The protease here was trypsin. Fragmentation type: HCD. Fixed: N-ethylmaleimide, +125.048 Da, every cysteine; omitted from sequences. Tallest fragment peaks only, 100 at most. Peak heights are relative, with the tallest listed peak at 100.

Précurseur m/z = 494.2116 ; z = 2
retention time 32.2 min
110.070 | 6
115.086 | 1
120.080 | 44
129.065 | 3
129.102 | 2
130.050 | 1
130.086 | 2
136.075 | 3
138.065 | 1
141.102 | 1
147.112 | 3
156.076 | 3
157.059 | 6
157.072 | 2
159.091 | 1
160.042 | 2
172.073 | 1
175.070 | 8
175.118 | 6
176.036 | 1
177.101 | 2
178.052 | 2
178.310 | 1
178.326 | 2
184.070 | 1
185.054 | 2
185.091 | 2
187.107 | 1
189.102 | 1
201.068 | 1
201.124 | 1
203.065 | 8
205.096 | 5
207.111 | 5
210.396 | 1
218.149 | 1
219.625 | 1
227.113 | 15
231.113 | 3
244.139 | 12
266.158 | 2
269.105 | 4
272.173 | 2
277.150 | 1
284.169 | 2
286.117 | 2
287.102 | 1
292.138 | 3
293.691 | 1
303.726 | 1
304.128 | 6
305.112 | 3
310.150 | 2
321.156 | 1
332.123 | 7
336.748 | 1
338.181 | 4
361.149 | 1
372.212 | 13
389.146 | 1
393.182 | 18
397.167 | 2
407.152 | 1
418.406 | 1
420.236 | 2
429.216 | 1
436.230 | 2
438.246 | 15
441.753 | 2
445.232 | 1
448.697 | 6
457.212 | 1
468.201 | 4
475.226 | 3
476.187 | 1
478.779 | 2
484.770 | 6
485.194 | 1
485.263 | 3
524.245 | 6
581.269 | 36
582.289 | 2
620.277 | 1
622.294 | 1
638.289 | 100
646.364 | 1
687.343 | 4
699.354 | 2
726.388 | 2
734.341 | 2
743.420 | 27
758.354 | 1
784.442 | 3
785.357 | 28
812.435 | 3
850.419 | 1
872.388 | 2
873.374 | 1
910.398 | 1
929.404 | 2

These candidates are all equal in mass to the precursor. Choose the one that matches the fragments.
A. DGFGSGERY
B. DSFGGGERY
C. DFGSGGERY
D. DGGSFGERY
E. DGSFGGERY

B

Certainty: 99%
Fragment annotation: {"y(2) +RY": 338.181, "y(4) +GE": 524.245, "y(5) +G": 581.269, "y(6) +G": 638.289, "y(7) +F": 785.357, "y(7)++": 393.182, "y(8) +S": 872.388, "b(2) +DS": 203.065, "b(4) +FG": 407.152, "y(2)-NH3": 321.156, "y(6)-H2O": 620.277, "b(2)-H2O": 185.054, "b(3)-H2O": 332.123, "b(4)-H2O": 389.146, "a(2)": 175.070, "int FG-CO": 177.101, "int FG": 205.096, "imm. F": 120.080, "imm. Y": 136.075}